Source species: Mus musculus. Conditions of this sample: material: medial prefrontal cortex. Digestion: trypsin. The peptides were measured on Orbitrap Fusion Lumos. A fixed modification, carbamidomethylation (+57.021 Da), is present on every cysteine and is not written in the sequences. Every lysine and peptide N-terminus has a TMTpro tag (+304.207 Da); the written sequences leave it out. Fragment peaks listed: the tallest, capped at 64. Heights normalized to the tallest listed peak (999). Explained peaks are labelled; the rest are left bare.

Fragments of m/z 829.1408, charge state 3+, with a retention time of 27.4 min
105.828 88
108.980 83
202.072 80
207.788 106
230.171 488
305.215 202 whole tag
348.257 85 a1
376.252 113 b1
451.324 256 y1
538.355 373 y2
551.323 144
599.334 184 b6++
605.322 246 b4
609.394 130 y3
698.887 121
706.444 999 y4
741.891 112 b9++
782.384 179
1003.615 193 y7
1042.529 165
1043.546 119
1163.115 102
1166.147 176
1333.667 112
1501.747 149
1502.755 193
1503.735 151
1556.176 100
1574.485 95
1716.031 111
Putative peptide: AGGDCKPTSPSLPASK
Posterior probability: 99%
Modifications: only the fixed ones | Elemental formula: C89[13C]21H184N22[15N]6O33S | Calculated monoisotopic mass: 2484.3828 Da | Mass error: +7.1 ppm | Bonds covered: 8 of 15 | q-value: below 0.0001 | Order not shown by the fragments: G2-D4, C5-K6, P7-S9, P10-L12